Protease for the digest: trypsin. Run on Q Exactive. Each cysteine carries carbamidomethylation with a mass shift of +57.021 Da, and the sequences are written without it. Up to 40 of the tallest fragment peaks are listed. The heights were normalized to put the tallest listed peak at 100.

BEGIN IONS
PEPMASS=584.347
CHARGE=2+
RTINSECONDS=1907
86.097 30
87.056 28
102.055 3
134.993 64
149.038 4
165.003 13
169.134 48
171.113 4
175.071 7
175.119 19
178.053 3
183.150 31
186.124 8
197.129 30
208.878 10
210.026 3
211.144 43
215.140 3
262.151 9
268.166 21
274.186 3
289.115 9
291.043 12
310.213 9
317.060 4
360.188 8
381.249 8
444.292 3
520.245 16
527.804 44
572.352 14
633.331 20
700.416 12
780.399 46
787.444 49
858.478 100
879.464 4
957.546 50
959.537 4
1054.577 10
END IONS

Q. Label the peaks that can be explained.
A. 858.48 is y8; 957.55 is y9; 787.44 is y7; 169.13 is int PV-CO; 527.80 is y10^2; 211.14 is b2; 183.15 is a2; 197.13 is int PV; 86.10 is imm. L/I; 268.17 is int PVA; 175.12 is y1; 572.35 is y5; 700.42 is y6; 310.21 is b3; 381.25 is b4; 171.11 is int VA; 444.29 is y4; 274.19 is y2

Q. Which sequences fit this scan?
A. LPVASQQAVVR
Certainty: 0.99
Apparently also in the isolation window: SSNVFLSNGSR (2+, m/z 584.29): 175.07 is b2; 262.15 is y2; 289.12 is b3; 520.25 is y5; 633.33 is y6; 780.40 is y7; 879.46 is y8